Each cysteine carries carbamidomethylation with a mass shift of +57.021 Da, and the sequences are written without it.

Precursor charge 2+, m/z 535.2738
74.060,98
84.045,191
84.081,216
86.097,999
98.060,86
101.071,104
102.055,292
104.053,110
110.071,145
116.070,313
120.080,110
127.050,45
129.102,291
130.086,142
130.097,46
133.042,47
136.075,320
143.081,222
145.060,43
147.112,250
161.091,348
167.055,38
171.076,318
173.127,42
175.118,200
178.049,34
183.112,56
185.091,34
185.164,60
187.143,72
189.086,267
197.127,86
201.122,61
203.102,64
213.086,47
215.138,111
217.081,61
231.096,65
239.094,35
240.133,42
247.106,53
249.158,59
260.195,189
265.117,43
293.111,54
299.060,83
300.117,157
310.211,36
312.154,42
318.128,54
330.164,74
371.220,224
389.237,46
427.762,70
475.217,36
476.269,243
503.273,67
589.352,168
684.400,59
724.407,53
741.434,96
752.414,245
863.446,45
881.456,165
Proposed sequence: STEYLSELK
Estimated confidence: 0.99
Other possibilities: none
Molecular formula: C47H76N10O18
Monoisotopic mass: 1068.5339 Da
Share of listed intensity explained: 67%
Source protein: Apolipoprotein Eb (apoeb, A0A2R2UKZ3)
Position in protein: 120-128
Residues whose order the peaks leave open: S1-T2
Marked peaks: y1 = 147.112 | y2 = 260.195 | y3 = 389.237 | y4 = 476.269 | y5 = 589.352 | y6 = 752.414 | y7 = 881.456 | b2 = 189.086 | b3 = 318.128 | y1-H2O = 129.102 | y1-NH3 = 130.086 | y7-H2O = 863.446 | b2-H2O = 171.076 | b3-H2O = 300.117 | a2 = 161.091 | int LS-CO = 173.127 | int LS-H2O = 183.112 | int LS = 201.122 | int TE-CO = 203.102 | int TE-H2O = 213.086 | int SE = 217.081 | int TE = 231.096 | int EY-CO = 265.117 | int EY = 293.111 | int LSE-H2O = 312.154 | int LSE = 330.164 | imm(T) = 74.060 | imm(E-H2O) = 84.045 | imm(K-NH3) = 84.081 | imm(L/I) = 86.097 | imm(E) = 102.055 | imm(Y) = 136.075

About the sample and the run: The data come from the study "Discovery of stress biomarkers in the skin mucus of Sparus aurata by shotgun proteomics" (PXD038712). Source organism: Sparus aurata. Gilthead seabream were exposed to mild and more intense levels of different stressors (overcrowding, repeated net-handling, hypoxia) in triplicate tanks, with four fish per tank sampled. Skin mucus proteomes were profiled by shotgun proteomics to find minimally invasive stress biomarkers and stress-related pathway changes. Recorded for this sample: material: skin mucus; treatment: hypoxia. Enzyme: trypsin. Mass spectrometer: Q Exactive.